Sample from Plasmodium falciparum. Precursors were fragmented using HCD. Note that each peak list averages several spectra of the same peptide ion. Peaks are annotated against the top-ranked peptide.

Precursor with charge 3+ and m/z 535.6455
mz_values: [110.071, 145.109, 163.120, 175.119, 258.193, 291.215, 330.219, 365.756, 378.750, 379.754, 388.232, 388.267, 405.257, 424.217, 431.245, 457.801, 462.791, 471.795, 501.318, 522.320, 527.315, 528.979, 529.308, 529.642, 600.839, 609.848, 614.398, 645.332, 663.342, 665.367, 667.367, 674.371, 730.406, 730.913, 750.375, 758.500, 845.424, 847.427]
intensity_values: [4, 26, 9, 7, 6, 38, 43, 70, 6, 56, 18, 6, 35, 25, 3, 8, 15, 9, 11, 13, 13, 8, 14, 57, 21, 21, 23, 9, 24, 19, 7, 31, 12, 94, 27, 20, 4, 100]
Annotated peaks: y1 at 291.215, y2 at 405.257, y4 at 663.342, y5 at 750.375, y6 at 847.427, y6²⁺ at 424.217, y8²⁺ at 609.848, y9²⁺ at 674.371, b1 at 258.193, b3²⁺ at 330.219, b4 at 758.500, b4²⁺ at 379.754, b6²⁺ at 471.795, b8²⁺ at 600.839, y2-NH3 at 388.232, y4-H2O at 645.332, y9-H2O²⁺ at 665.367, b6-H2O²⁺ at 462.791, b7-H2O²⁺ at 527.315, prec-H2O³⁺ at 529.642, internal-EK(itraq4)V at 501.318, tag ion at 145.109
Match: (itraq4)-IEK(itraq4)VPSEENK(itraq4)
Match probability: 0.99
Elemental formula: C62[13C]9H121N16[15N]3O22 | Explained intensity: 68% | Bond coverage: 8 of 9